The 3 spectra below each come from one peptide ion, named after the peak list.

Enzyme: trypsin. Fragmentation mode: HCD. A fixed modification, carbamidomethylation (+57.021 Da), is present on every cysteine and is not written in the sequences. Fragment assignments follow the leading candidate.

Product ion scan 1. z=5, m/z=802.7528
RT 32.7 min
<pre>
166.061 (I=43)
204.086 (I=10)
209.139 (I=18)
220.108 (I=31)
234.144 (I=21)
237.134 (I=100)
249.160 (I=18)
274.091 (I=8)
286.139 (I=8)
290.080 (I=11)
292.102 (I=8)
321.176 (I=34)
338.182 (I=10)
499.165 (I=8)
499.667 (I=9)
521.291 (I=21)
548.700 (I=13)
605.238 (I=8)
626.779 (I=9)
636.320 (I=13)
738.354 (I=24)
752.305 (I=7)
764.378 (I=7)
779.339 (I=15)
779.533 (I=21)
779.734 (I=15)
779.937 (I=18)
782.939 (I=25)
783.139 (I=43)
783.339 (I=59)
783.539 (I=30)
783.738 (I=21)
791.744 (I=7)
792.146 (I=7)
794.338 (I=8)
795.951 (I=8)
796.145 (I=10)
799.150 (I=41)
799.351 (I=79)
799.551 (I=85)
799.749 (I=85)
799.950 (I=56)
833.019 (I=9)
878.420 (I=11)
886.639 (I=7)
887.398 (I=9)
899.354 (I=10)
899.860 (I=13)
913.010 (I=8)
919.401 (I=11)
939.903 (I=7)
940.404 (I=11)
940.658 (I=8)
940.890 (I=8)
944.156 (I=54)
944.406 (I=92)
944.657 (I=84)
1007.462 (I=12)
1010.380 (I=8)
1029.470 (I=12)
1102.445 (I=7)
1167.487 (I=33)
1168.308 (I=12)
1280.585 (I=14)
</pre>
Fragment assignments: 234.14 -> y2+; 321.18 -> y3+; 521.29 -> y5+; 636.32 -> y6+; 764.38 -> y7+; 878.42 -> y8+; 1007.46 -> y9+; 1167.49 -> y10+; 1280.59 -> y11+; 738.35 -> y19+++; 1029.47 -> y27+++; 782.94 -> y33^5; 237.13 -> b2+; 338.18 -> b3+; 548.70 -> b9++; 605.24 -> b10++; 899.35 -> b15++; 752.31 -> b19+++; 209.14 -> a2+; 799.15 -> prec-H2O^5; 799.35 -> prec-NH3^5; 286.14 -> internal GDL; 783.14 -> y33^5 M+1; 783.34 -> y33^5 M+2; 783.54 -> y33^5 M+3; 799.55 -> prec-NH3^5 M+1; 799.75 -> prec-NH3^5 M+2; 799.95 -> prec-NH3^5 M+3; 899.86 -> b15++ M+1
Suggested sequence: VHTECCHGDLLECADDRADLAKYICENQDSISSK
Assignment confidence: strong, 90%
Theoretical neutral mass: 4008.7347 Da; Share of listed intensity explained: 59%

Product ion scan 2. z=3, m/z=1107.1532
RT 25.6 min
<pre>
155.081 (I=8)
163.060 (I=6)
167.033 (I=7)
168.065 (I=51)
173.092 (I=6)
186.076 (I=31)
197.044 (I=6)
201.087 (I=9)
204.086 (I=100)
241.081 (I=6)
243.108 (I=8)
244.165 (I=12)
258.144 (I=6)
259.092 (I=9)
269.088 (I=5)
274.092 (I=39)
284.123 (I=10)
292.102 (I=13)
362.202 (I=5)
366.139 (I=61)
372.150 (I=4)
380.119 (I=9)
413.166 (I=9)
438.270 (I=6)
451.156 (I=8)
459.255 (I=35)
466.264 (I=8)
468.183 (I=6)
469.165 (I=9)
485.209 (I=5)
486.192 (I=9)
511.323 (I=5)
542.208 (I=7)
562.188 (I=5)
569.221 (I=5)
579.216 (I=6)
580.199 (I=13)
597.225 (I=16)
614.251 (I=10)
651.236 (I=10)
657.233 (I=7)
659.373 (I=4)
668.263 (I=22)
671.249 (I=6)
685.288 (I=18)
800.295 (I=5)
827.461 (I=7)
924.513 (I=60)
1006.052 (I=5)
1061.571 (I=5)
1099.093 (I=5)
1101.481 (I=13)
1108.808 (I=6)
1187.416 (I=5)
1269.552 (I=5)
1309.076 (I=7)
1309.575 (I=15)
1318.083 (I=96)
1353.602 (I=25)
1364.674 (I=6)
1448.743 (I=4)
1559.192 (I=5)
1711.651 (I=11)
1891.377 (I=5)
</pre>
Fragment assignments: 362.20 -> y3+; 459.26 -> y4+; 659.37 -> y6+; 827.46 -> y8+; 924.51 -> y9+; 1061.57 -> y10+; 1448.74 -> y14+; 1269.55 -> y23++; 1318.08 -> y24++; 1353.60 -> y25++; 201.09 -> b2+; 372.15 -> b4+; 486.19 -> b5+; 614.25 -> b6+; 685.29 -> b7+; 258.14 -> y2-NH3+; 1309.08 -> y24-H2O++; 1309.58 -> y24-NH3++; 468.18 -> b5-H2O+; 469.17 -> b5-NH3+; 597.23 -> b6-NH3+; 668.26 -> b7-NH3+; 173.09 -> a2+; 1101.48 -> prec-NH3+++; 155.08 -> internal PG; 241.08 -> internal EE-H2O; 243.11 -> internal NQ; 259.09 -> internal EE; 284.12 -> internal PGE; 413.17 -> internal PGEE; 466.26 -> internal PPASL; 542.21 -> internal PGEEE; 671.25 -> internal PGEEEE
Suggested sequence: AEGNNQAPGEEEEEEEEATNTHPPASLPSQK
Assignment confidence: strong, 90%
Theoretical neutral mass: 3318.4396 Da; Share of listed intensity explained: 50%

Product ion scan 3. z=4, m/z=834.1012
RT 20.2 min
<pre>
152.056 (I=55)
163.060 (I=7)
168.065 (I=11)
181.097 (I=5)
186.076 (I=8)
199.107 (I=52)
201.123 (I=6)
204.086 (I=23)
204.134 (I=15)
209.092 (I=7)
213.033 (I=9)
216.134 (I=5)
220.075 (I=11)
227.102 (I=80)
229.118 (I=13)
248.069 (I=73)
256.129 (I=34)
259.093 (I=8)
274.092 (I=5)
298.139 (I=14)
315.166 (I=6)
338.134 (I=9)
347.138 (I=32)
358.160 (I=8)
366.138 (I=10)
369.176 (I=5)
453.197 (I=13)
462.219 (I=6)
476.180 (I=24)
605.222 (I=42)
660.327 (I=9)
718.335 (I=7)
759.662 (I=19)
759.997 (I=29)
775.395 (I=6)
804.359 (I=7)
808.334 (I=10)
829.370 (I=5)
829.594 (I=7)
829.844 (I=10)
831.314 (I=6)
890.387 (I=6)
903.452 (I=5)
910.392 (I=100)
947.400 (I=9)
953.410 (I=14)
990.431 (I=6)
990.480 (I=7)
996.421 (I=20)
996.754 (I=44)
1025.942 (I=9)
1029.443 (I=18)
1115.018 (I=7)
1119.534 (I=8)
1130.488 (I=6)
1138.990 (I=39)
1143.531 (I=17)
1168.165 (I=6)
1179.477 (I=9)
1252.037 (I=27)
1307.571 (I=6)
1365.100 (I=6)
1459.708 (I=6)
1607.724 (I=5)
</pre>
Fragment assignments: 204.13 -> y2+; 462.22 -> y4+; 808.33 -> y8+; 1179.48 -> y12+; 1307.57 -> y13+; 718.34 -> y14++; 1607.72 -> y16+; 804.36 -> y16++; 890.39 -> y18++; 990.43 -> y20++; 1025.94 -> y21++; 1138.99 -> y23++; 759.66 -> y23+++; 1252.04 -> y25++; 910.39 -> y27+++; 953.41 -> y28+++; 996.42 -> y29+++; 1029.44 -> y30+++; 248.07 -> b2+; 347.14 -> b3+; 476.18 -> b4+; 605.22 -> b5+; 831.31 -> b7+; 315.17 -> y3-H2O+; 220.08 -> a2+; 829.59 -> prec-H2O++++; 829.84 -> prec-NH3++++; 199.11 -> internal EP-CO; 201.12 -> internal VE-CO; 209.09 -> internal EP-H2O; 227.10 -> internal EP; 229.12 -> internal VE; 259.09 -> internal EE; 298.14 -> internal PEA; 358.16 -> internal VEE; 369.18 -> internal PEAA; 453.20 -> internal EPEP; 760.00 -> y23+++ M+1; 996.75 -> y29+++ M+1
Suggested sequence: SCVEEPEPEPEAAEGDGDKKGNAEGSSDEEGK
Assignment confidence: very strong, 99%
Theoretical neutral mass: 3332.3746 Da; Share of listed intensity explained: 74%